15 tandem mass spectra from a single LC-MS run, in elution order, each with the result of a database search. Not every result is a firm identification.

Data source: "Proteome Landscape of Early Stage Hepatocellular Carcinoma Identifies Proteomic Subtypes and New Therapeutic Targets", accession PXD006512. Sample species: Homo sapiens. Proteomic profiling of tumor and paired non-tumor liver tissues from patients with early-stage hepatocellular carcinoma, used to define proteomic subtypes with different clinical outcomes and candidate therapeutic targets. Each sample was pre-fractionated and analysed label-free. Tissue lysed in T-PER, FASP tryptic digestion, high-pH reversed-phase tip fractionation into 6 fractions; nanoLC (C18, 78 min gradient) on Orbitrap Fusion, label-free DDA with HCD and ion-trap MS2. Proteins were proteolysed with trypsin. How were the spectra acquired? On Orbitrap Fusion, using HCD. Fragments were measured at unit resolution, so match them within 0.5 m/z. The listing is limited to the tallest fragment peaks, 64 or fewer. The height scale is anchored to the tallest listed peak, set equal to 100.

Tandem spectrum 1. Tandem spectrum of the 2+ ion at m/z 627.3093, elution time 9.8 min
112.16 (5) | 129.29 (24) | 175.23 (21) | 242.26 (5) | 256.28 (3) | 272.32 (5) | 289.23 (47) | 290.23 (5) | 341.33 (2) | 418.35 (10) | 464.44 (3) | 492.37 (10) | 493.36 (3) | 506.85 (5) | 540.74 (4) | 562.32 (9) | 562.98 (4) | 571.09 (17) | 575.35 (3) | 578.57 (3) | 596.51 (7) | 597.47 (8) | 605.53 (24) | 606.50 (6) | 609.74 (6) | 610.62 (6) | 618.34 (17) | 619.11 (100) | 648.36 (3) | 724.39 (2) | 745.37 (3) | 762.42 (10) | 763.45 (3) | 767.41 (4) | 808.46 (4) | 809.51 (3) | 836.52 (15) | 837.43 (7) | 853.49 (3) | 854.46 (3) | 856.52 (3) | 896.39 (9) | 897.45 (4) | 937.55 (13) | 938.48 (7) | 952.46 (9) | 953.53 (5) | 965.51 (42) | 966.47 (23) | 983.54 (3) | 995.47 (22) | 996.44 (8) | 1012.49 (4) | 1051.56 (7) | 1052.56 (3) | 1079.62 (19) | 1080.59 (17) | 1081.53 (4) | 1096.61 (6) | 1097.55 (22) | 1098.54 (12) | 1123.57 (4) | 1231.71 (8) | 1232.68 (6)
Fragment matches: 175.23 [y1], 242.26 [b2], 289.23 [y2], 341.33 [b3], 418.35 [y3], 464.44 [a4], 492.37 [b4], 493.36 [b4 iso1], 506.85 [y8^2+], 571.09 [y9^2+], 618.34 [precursor-18^2+], 648.36 [y5], 745.37 [y6-17], 762.42 [y6], 763.45 [y6 iso1], 808.46 [a7], 836.52 [b7], 837.43 [b7 iso1], 896.39 [y7-17], 897.45 [y7-17 iso1], 937.55 [a8], 965.51 [b8], 966.47 [b8 iso1], 995.47 [y8-17], 996.44 [y8-17 iso1], 1012.49 [y8], 1051.56 [a9], 1079.62 [b9], 1123.57 [y9-17]
Top hit: IKVENTEENR with a sodium ion in place of a proton (+21.982 Da); the site is not settled (0.90)

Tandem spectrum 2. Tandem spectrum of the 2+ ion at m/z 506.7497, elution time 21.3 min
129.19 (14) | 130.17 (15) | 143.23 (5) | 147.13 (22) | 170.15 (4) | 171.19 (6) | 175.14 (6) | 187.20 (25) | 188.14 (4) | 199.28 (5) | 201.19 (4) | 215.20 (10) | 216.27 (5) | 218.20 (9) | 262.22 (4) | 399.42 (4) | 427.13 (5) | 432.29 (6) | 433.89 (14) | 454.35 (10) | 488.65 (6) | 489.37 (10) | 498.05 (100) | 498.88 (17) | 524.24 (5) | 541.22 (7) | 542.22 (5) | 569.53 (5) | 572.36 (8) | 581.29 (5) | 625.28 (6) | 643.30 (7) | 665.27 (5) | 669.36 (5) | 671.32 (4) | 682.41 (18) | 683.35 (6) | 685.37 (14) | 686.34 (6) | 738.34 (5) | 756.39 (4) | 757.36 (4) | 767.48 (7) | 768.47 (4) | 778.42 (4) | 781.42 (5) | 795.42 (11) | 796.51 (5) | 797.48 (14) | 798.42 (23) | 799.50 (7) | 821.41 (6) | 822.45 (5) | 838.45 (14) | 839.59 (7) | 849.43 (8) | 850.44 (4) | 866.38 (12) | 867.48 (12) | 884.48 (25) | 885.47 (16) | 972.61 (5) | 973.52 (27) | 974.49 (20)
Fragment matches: 129.19 [y1-18], 130.17 [y1-17], 147.13 [y1], 201.19 [y2-17], 218.20 [y2], 399.42 [y7^2+], 427.13 [b4-17], 432.29 [y4], 498.05 [precursor-18^2+], 581.29 [b5], 665.27 [b6-17], 682.41 [y6], 683.35 [y6 iso1], 778.42 [b7-17], 795.42 [b7], 796.51 [b7 iso1], 797.48 [y7], 838.45 [a8], 849.43 [b8-17], 850.44 [b8-17 iso1], 866.38 [b8], 884.48 [y8], 885.47 [y8 iso1]
Top hit: QSDLDTLAK with a sodium ion in place of a proton (+21.982 Da) (unlocalised) (0.90)

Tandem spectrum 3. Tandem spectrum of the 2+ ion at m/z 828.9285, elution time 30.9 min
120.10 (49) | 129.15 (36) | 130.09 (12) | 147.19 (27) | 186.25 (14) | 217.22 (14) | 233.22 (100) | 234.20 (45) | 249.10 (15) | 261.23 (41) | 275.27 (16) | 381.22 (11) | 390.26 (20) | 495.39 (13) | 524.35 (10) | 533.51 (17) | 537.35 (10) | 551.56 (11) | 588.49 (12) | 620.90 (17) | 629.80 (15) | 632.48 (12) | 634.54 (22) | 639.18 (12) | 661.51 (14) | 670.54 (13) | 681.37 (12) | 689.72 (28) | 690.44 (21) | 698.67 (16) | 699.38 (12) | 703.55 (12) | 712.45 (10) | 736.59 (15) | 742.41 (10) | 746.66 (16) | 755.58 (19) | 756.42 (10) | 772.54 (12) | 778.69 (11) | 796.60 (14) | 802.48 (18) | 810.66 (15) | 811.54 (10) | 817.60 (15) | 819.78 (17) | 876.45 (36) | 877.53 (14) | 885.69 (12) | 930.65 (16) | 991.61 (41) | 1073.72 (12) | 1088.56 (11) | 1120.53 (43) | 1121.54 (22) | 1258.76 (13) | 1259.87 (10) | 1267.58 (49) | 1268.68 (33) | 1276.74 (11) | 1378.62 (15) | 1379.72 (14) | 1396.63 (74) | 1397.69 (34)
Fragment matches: 120.10 [Imm-F], 129.15 [y1-18], 147.19 [y1], 186.25 [b2], 217.22 [y2-17], 381.22 [y3], 533.51 [b5], 639.18 [b12^2+], 670.54 [b6 or y6], 736.59 [y13^2+], 817.60 [b7], 930.65 [b8], 1088.56 [b10], 1258.76 [b12-18], 1259.87 [b12-18 iso1], 1276.74 [b12]
Top hit: GKPIHHFLGTSTFSQ (0.99)

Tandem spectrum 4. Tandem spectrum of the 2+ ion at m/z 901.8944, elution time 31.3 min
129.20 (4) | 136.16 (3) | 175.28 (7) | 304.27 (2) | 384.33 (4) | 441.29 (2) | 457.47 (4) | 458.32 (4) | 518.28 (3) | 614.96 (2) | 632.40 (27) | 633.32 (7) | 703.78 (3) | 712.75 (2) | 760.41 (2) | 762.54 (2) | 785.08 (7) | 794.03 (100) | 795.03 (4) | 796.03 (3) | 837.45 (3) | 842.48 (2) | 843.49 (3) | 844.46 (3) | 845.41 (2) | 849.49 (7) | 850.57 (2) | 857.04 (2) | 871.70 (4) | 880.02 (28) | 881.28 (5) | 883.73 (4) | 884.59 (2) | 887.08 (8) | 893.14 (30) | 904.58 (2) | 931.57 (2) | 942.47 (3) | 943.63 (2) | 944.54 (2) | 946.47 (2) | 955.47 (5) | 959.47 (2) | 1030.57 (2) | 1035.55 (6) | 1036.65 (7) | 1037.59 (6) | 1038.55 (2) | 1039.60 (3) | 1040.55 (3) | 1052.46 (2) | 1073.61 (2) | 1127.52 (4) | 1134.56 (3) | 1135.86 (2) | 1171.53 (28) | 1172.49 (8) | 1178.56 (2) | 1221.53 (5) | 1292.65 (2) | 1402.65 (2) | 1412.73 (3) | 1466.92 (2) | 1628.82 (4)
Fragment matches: no assignments
Top hit: unidentified

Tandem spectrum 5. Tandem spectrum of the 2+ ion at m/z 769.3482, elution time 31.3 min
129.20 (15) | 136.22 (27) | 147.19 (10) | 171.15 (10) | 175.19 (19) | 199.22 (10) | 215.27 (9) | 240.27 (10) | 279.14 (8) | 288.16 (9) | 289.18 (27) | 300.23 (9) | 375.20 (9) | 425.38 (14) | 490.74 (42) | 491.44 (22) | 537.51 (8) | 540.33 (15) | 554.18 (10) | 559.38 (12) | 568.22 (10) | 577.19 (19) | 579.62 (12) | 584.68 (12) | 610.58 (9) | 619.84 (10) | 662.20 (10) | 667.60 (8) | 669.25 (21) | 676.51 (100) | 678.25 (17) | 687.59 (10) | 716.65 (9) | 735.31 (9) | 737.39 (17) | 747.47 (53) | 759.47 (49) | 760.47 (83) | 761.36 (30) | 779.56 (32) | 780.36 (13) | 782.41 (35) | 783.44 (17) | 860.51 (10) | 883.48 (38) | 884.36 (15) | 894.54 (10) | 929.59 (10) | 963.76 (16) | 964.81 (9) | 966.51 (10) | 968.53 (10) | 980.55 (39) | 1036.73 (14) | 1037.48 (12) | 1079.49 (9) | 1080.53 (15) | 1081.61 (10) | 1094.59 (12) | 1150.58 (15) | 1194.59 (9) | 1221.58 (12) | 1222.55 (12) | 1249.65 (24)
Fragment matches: 136.22 [Imm-Y], 175.19 [y1], 215.27 [y2-17], 289.18 [y3], 300.23 [b3], 619.84 [y12^2+], 676.51 [y13^2+], 678.25 [y6], 759.47 [b8], 760.47 [precursor-18^2+], 779.56 [y7], 780.36 [y7 iso1], 860.51 [b9], 1150.58 [y11-17], 1221.58 [y12-17 or a12], 1249.65 [b12]
Top hit: GEIAGPPDTPYEGGR with a sodium ion in place of a proton (+21.982 Da) (unlocalised) (0.90)

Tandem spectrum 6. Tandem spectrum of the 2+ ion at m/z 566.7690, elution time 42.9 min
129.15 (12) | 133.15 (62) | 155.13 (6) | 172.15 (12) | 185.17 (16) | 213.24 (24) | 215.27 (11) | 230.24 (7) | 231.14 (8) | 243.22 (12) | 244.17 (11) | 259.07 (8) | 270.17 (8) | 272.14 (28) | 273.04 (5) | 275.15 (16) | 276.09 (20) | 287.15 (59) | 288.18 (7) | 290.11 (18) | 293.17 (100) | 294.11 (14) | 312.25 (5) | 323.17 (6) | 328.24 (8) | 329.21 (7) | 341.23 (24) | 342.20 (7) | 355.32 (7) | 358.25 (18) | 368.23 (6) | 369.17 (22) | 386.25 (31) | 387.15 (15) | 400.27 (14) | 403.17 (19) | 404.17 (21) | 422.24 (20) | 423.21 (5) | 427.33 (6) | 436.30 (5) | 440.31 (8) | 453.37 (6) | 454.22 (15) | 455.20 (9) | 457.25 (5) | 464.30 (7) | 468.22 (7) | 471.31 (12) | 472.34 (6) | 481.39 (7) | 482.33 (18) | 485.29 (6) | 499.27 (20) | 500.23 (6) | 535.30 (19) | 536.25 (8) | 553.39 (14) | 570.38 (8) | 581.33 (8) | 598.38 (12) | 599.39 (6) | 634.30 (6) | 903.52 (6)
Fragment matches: 133.15 [y1], 155.13 [b2-17], 172.15 [b2], 270.17 [b3-17], 275.15 [y2-18], 276.09 [y2-17], 287.15 [b3], 293.17 [y2], 358.25 [a4], 368.23 [b4-18], 369.17 [b4-17], 386.25 [b4], 404.17 [y3-18], 422.24 [y3], 423.21 [y3 iso1], 471.31 [a5], 481.39 [b5-18], 482.33 [b5-17], 499.27 [b5], 500.23 [b5 iso1], 535.30 [y4], 536.25 [y4 iso1], 570.38 [a6], 581.33 [b6-17], 598.38 [b6], 599.39 [b6 iso1], 634.30 [y5]
Top hit: GNDVLVIEC(cam)N (0.99)

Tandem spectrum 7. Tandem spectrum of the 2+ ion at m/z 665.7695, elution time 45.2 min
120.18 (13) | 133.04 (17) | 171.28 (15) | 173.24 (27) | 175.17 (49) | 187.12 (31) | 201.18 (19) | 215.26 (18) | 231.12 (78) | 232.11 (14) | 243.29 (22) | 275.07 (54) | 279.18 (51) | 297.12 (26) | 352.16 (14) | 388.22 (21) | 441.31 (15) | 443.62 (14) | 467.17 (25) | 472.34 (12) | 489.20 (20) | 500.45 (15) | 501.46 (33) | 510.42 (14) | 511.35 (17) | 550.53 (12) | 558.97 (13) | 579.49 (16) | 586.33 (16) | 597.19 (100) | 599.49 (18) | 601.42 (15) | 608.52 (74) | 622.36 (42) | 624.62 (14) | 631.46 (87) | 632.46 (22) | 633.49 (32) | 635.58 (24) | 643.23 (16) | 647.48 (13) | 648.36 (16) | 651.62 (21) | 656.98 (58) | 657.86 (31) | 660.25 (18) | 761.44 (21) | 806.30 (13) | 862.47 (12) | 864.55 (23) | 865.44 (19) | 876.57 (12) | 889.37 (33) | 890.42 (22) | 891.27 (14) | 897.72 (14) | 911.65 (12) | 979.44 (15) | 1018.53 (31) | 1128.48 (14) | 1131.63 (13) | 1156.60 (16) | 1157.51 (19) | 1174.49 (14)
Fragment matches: 120.18 [Imm-F], 175.17 [y1], 187.12 [a2], 215.26 [b2], 352.16 [b3], 441.31 [y3], 467.17 [b4], 558.97 [y8^2+], 586.33 [a5], 608.52 [y9^2+], 656.98 [precursor-18^2+], 761.44 [b6], 864.55 [y6], 979.44 [y7], 1128.48 [a9], 1156.60 [b9]
Top hit: DVDDFFEHER, carrying a sodium ion in place of a proton (+21.982 Da) at an undetermined site (0.90)

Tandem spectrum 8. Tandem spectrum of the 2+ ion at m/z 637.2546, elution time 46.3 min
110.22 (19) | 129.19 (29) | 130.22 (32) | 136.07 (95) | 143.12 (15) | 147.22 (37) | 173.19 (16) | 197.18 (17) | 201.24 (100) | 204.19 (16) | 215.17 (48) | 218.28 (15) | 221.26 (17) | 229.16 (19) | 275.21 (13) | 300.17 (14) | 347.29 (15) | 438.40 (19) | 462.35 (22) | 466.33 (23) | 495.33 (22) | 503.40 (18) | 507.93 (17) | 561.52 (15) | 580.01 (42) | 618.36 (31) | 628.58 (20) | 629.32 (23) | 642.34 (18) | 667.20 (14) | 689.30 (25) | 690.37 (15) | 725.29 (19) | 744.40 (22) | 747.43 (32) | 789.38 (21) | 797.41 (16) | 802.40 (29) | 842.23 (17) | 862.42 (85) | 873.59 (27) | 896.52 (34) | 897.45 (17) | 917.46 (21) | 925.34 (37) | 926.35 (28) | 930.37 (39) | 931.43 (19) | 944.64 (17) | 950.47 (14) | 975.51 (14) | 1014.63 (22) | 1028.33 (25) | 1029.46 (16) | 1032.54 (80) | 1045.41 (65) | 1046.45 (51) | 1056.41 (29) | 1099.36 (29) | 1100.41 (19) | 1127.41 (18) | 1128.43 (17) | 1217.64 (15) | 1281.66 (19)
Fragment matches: 129.19 [y1-18], 147.22 [y1], 201.24 [a2], 218.28 [y2], 229.16 [b2], 580.01 [y9^2+], 628.58 [precursor-18^2+], 629.32 [y5], 744.40 [y6], 925.34 [b7], 926.35 [b7 iso1], 930.37 [y7], 931.43 [y7 iso1], 1045.41 [y8], 1046.45 [y8 iso1], 1056.41 [b8], 1127.41 [b9]
Top hit: DLDWDEEMAK, carrying a sodium ion in place of a proton (+21.982 Da) at an undetermined site (0.90)

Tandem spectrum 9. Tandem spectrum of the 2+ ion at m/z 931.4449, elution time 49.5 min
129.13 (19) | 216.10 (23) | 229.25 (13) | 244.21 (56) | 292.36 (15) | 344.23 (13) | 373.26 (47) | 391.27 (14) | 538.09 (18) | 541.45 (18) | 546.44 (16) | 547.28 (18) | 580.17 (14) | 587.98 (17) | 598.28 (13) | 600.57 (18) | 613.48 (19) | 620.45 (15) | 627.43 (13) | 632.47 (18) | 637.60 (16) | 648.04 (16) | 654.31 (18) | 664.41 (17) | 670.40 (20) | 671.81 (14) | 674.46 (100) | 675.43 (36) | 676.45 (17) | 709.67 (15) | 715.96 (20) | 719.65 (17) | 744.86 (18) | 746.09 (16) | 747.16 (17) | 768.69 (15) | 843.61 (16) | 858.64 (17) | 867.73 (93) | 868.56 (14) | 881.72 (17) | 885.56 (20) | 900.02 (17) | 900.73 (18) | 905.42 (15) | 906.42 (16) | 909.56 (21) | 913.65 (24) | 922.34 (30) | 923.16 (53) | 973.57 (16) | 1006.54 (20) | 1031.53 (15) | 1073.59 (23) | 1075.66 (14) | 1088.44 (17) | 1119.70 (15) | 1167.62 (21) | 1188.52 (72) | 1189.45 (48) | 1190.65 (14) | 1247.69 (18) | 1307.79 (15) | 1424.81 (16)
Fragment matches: 129.13 [y1-18], 216.10 [a2], 244.21 [b2 or y2], 373.26 [b3], 598.28 [b5-17], 600.57 [y5], 843.61 [y7], 1006.54 [y8], 1119.70 [y9], 1247.69 [y10]
Top hit: NEELEQLYQDQEVPK (0.99)

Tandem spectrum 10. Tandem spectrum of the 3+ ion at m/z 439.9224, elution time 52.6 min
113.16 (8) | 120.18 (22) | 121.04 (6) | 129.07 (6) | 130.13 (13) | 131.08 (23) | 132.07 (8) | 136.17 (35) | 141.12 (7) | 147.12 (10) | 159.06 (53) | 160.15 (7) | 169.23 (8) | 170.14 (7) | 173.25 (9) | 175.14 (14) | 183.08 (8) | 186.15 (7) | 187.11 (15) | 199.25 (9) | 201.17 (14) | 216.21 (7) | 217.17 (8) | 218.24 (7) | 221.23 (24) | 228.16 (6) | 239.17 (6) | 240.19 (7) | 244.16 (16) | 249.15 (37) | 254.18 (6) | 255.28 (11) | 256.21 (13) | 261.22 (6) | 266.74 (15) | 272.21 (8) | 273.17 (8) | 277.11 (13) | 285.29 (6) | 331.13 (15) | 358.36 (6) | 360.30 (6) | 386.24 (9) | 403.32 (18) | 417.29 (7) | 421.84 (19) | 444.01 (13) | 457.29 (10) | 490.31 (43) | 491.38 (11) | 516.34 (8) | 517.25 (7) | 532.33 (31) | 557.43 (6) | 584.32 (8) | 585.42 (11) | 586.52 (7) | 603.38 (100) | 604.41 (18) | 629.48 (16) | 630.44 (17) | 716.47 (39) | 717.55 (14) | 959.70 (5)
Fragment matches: 129.07 [y1-18], 130.13 [y1-17], 131.08 [a2], 141.12 [b2-18], 147.12 [y1], 201.17 [y2-17], 244.16 [a3], 254.18 [b3-18], 272.21 [b3], 358.36 [b7^2+], 386.24 [y3-17], 403.32 [y3], 490.31 [y4], 491.38 [y4 iso1], 584.32 [b6-18], 585.42 [y5-18], 603.38 [y5], 604.41 [y5 iso1], 716.47 [y6], 717.55 [y6 iso1], 959.70 [y8]
Top hit: GTLSGWILSK(cam)AK (0.75)

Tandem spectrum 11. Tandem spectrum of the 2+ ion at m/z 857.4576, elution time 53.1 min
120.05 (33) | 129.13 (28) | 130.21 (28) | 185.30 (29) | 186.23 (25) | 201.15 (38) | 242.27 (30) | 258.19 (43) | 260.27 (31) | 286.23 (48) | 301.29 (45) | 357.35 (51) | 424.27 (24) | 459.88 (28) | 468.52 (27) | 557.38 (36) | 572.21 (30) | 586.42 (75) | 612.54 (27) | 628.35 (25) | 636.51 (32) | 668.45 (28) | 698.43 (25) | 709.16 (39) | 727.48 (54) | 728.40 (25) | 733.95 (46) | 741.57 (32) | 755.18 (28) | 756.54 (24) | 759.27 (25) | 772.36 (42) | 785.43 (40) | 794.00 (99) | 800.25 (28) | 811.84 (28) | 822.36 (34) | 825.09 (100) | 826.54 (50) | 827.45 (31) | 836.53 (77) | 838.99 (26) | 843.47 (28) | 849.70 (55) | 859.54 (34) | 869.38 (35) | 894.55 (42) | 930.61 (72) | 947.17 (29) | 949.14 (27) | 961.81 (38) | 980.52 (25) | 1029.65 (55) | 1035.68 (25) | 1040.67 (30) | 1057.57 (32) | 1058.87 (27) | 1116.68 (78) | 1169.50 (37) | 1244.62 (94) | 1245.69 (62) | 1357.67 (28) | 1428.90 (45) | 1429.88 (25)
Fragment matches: 258.19 [a2], 286.23 [b2], 357.35 [b3], 586.42 [y4], 668.45 [b6-17], 756.54 [a7], 772.36 [y5], 843.47 [y6], 930.61 [y7], 1029.65 [y8], 1116.68 [y9], 1244.62 [y10], 1245.69 [y10 iso1], 1357.67 [y11], 1428.90 [y12], 1429.88 [y12 iso1]
Top hit: WVAIQSVSAWPEK(cam)R (0.70)

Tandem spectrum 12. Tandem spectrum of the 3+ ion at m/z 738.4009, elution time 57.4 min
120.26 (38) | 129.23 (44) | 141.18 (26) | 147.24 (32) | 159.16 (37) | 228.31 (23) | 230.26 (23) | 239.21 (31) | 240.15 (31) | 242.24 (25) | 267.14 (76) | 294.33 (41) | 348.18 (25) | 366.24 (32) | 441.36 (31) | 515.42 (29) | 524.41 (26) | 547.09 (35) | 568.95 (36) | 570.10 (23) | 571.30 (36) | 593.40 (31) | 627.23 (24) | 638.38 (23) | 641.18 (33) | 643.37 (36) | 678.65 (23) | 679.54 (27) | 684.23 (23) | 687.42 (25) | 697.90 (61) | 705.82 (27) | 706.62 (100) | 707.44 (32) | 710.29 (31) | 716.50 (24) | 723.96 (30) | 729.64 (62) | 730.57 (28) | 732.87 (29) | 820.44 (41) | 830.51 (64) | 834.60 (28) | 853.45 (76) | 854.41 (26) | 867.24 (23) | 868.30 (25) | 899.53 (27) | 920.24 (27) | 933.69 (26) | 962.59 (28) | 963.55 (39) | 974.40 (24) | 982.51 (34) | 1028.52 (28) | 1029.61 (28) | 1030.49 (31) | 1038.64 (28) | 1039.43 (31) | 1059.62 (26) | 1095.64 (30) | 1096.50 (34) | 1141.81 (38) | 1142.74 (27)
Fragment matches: 120.26 [Imm-F], 129.23 [y1-18], 147.24 [y1], 159.16 [Imm-W], 239.21 [a2], 240.15 [b4^2+], 267.14 [b2], 294.33 [y2], 348.18 [b3-18], 366.24 [b3], 441.36 [y3], 593.40 [b5], 627.23 [y4], 641.18 [y9^2+], 706.62 [b6], 707.44 [b6 iso1], 729.64 [b12^2+], 732.87 [precursor-18^3+], 820.44 [b7], 853.45 [y6], 854.41 [y6 iso1], 868.30 [y13^2+], 933.69 [b8], 974.40 [y15^2+], 1029.61 [y16-18^2+], 1038.64 [y16^2+], 1095.64 [y8]
Top hit: HEVININLK(cam)NKPEWFFK (0.60) or HEVININLKNK(cam)PEWFFK (0.10)
The site of the modification is ambiguous.

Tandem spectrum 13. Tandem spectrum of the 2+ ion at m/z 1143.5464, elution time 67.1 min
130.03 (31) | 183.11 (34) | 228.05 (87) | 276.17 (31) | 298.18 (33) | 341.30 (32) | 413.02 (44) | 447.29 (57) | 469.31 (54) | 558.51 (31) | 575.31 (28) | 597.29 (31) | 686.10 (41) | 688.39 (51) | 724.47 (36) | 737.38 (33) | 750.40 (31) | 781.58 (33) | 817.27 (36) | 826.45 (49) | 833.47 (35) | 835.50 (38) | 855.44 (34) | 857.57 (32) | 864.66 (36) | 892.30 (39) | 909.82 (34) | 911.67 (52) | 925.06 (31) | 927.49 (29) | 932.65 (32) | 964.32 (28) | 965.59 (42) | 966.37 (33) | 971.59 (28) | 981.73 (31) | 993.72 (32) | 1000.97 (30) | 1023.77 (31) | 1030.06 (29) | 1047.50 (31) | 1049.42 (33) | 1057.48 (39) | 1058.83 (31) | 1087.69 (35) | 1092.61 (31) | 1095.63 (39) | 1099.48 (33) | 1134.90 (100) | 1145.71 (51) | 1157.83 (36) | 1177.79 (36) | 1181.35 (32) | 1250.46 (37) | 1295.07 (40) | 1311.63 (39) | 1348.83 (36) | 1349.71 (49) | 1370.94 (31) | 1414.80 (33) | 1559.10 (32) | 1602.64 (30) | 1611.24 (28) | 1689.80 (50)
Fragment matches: no assignments
Top hit: not identified

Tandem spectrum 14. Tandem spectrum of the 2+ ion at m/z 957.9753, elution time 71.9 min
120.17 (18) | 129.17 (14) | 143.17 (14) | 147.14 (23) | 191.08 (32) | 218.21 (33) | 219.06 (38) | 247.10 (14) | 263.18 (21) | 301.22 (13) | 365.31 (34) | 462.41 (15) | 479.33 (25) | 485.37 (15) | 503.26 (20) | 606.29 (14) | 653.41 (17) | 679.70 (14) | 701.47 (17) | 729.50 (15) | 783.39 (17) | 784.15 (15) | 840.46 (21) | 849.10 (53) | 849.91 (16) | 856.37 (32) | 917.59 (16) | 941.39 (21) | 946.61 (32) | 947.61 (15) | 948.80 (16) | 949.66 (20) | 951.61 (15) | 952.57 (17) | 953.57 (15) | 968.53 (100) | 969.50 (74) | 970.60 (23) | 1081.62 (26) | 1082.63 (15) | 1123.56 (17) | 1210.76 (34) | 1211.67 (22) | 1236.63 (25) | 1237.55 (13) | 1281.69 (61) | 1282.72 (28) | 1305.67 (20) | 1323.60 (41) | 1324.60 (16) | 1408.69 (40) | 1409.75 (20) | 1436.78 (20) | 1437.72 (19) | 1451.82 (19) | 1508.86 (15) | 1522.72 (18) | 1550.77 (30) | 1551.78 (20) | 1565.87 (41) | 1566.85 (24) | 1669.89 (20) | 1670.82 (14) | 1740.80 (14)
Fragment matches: 120.17 [Imm-F], 129.17 [y1-18], 147.14 [y1], 191.08 [a2], 218.21 [y2], 219.06 [b2], 365.31 [y3], 479.33 [y4], 503.26 [b6-18], 606.29 [a7], 783.39 [y16^2+], 849.10 [y17^2+], 856.37 [b9], 946.61 [y9], 947.61 [y9 iso1], 1123.56 [b12], 1210.76 [y11], 1211.67 [y11 iso1], 1236.63 [b13], 1237.55 [b13 iso1], 1281.69 [y12], 1282.72 [y12 iso1], 1305.67 [b14-18], 1323.60 [b14], 1324.60 [b14 iso1], 1436.78 [b15], 1437.72 [b15 iso1], 1451.82 [y14], 1508.86 [y15], 1550.77 [b16], 1551.78 [b16 iso1], 1565.87 [y16], 1566.85 [y16 iso1], 1669.89 [a17]
Top hit: SMMGGGLAEIPGLSINFAK with a sodium ion in place of a proton (+21.982 Da); the site is not settled (0.90)

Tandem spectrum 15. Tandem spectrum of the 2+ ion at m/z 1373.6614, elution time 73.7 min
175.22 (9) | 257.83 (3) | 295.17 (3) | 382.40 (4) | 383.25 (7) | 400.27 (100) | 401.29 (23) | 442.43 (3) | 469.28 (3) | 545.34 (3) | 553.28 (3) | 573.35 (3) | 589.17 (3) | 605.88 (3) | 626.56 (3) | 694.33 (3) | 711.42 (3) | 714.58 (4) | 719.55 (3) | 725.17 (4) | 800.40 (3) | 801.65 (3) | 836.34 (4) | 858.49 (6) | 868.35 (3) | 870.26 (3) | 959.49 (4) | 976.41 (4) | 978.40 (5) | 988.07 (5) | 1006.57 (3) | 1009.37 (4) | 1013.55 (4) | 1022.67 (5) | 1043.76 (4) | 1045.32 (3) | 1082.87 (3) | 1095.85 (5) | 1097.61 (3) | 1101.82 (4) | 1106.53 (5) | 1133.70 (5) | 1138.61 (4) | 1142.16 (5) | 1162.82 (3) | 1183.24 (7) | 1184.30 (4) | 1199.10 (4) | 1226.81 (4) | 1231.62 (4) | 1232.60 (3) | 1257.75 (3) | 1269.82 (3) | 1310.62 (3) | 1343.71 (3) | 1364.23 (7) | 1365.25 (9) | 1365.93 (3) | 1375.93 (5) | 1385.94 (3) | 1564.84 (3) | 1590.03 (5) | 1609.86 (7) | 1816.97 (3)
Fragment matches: 175.22 [y1], 295.17 [b2], 383.25 [y3-17], 400.27 [y3], 401.29 [y3 iso1], 545.34 [b4], 626.56 [b5-18], 711.42 [y6], 858.49 [y7], 868.35 [a7], 1043.76 [y9], 1101.82 [y19^2+], 1138.61 [b9], 1183.24 [y20^2+], 1226.81 [y21^2+], 1590.03 [b13]
Top hit: MYSYVTEELPQLINANFPVDPQR plus a sodium ion in place of a proton (+21.982 Da), site not determined (0.40)